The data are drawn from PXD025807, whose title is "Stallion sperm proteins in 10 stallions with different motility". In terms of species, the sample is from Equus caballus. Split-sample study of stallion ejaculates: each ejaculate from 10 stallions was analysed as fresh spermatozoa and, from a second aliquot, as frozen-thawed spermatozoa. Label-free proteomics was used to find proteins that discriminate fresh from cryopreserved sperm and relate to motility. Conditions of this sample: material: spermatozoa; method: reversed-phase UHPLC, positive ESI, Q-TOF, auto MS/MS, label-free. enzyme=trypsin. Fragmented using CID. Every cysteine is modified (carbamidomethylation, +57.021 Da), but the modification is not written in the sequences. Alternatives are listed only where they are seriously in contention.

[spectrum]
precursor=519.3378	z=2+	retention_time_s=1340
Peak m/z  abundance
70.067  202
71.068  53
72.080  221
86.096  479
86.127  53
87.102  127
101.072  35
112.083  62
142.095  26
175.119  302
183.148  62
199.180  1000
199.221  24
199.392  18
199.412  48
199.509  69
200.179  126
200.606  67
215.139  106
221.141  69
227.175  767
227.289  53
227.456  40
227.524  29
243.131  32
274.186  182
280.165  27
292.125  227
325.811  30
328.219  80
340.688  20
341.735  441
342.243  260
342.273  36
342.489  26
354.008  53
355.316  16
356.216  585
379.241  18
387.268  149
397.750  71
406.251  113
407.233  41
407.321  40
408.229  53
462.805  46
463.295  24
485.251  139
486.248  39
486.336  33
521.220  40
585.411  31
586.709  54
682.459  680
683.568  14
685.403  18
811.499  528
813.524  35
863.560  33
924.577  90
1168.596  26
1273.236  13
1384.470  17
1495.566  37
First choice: LLEPVVIVR
Assignment confidence: secure, 99%
Modified residues: none | Elemental formula: C49H88N12O12 | Theoretical neutral mass: 1036.6645 Da | Precursor mass error: -3.3 ppm | Matched intensity: 73% | Neutral mass: 1036.661 Da | Stretches of unproven order: none
Assignments: 70.067 -> P immonium; 72.080 -> V immonium; 86.096 -> L/I immonium; 175.119 -> y1; 199.180 -> a2; 215.139 -> internal LE-CO; 227.175 -> b2; 243.131 -> internal LE; 274.186 -> y2; 328.219 -> a3; 341.735 -> y6++; 356.216 -> b3; 387.268 -> y3; 397.750 -> y7-NH3++; 406.251 -> y7++; 462.805 -> y8++; 486.336 -> y4; 585.411 -> y5; 682.459 -> y6; 811.499 -> y7; 863.560 -> b8; 924.577 -> y8